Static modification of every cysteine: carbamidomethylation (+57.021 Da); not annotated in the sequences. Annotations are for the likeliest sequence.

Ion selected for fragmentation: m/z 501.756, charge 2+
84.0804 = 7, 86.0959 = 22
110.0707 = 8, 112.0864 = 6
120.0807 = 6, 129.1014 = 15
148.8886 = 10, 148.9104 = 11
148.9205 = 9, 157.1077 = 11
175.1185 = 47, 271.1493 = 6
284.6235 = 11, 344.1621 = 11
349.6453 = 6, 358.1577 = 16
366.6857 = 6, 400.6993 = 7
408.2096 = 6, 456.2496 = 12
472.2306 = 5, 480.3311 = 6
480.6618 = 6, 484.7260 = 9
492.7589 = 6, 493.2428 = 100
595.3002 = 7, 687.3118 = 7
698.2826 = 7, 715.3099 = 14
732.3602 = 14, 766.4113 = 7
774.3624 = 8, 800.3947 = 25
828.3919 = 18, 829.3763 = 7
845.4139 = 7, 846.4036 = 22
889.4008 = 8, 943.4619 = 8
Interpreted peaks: 86.0959 -> L/I immonium | 110.0707 -> H immonium | 112.0864 -> R-NH3 immonium | 120.0807 -> F immonium | 157.1077 -> y1-H2O | 175.1185 -> y1 | 271.1493 -> b2 | 284.6235 -> b4²⁺ | 349.6453 -> b5-NH3²⁺ | 358.1577 -> b5²⁺ | 366.6857 -> y5²⁺ | 408.2096 -> b3 | 493.2428 -> precursor-NH3²⁺ | 595.3002 -> y4 | 687.3118 -> a5 | 698.2826 -> b5-NH3 | 715.3099 -> b5 | 732.3602 -> y5 | 800.3947 -> a6 | 828.3919 -> b6 | 829.3763 -> y6-NH3 | 846.4036 -> y6
Candidates, best first:
- RNHCFIR: almost certain
Modified residues: only the fixed ones | Calculated mass: 1001.4978 Da | Intensity explained: 71% | Bond coverage: 6 of 6 | Observed mass: 1001.497 Da | Residues the ladder does not order: none

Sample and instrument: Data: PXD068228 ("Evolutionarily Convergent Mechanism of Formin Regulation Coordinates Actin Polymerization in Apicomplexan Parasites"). Sampled organism(s): Toxoplasma gondii ME49. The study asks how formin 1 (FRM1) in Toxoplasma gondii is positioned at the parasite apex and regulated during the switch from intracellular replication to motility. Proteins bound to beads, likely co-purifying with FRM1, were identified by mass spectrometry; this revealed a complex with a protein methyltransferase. Sample details: strain: ME49; extract: in-gel tryptic digest. Digestion of the proteins employed trypsin. The data come from Orbitrap Eclipse.